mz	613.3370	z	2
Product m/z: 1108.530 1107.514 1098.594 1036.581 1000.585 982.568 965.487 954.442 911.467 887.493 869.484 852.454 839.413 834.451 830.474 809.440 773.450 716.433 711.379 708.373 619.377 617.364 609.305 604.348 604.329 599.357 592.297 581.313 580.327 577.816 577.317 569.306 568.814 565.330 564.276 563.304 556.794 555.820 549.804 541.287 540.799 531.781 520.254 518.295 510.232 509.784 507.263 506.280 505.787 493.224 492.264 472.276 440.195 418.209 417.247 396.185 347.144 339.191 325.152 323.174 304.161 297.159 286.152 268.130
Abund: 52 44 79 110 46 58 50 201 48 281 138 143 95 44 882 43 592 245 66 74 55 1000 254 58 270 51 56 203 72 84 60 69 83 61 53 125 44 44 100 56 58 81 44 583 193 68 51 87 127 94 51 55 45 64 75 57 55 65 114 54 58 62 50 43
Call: AGN[Ammonia-loss]LGGGVVTIER
Confidence: 0.70
Other candidates: none in contention
Neutral mass: 1224.659 Da
Fragment annotation: 304.161 -> y2 +ER, 417.247 -> y3 +I, 518.295 -> y4 +T, 617.364 -> y5 +V, 716.433 -> y6 +V, 773.450 -> y7 +G, 830.474 -> y8 +G, 887.493 -> y9 +G, 1000.585 -> y10 +L, 577.816 -> y12(2+) +GN[Ammonia-loss], 396.185 -> b5, 510.232 -> b7 +GG, 609.305 -> b8 +V, 708.373 -> b9 +V, 286.152 -> y2-H2O, 599.357 -> y5-H2O, 869.484 -> y9-H2O, 982.568 -> y10-H2O, 568.814 -> y12-H2O(2+), 569.306 -> y12-NH3(2+), 604.329 -> p-H2O(2+), 268.130 -> int. GN[Ammonia-loss]L, 325.152 -> int. GN[Ammonia-loss]LG

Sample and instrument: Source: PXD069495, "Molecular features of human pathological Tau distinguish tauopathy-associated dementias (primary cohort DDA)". Source organism: Homo sapiens. Sample details: material: cerebral cortex; clinical group: Alzheimer disease; extract: sarkosyl-insoluble fraction. Enzyme used for proteolysis: trypsin. Mass spectrometer used: timsTOF Pro.